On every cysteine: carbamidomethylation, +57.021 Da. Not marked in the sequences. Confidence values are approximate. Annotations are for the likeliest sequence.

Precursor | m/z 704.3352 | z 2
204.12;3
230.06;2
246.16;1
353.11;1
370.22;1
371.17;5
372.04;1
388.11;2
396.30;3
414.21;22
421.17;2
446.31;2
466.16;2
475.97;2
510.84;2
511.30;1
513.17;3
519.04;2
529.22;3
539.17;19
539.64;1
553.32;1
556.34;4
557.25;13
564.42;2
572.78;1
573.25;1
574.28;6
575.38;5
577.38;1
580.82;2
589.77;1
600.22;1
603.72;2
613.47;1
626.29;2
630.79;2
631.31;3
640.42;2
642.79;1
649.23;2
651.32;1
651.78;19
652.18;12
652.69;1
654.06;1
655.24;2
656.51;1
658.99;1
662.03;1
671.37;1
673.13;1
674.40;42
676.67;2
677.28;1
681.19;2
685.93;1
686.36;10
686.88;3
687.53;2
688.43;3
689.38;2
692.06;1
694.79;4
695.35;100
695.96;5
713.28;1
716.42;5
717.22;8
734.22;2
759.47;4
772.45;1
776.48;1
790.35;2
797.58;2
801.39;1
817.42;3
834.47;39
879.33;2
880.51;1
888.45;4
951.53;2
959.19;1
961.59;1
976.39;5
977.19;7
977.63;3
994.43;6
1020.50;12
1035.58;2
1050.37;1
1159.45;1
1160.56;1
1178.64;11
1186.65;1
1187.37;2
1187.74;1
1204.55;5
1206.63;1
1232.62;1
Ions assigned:
204.12  y2
230.06  b2
371.17  b4-17
372.04  b4-17 iso1
396.30  y4-18
414.21  y4
556.34  b5-18
557.25  b5-17
574.28  b5
640.42  y11^2+
674.40  y6
695.35  precursor-18^2+
716.42  b6-18
717.22  b6-17
817.42  y7-17
834.47  y7
976.39  b8-18
994.43  b8
1020.50  y8
1178.64  y10
1204.55  b10
Proposed sequence: QTGTWCPYPIGK
Confidence in the match: 99%
Could also be: none in contention
Calculated mass: 1406.6653 Da | Intensity explained: 59% | Bonds covered: 7 of 11 | Taxon: Prymnesium parvum | Neutral mass: 1406.656 Da

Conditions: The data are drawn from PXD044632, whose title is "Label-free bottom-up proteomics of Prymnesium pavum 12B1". This one is from Prymnesium parvum. Sample conditions: strain: 12B1; material: lyophilized cell pellet; extract: tryptic peptides (urea/SDS lysate). The enzyme used for digestion was trypsin. The mass spectrometer used was Orbitrap Fusion, with CID as the fragmentation method. Low-resolution MS/MS; allow 0.5 m/z on fragment masses.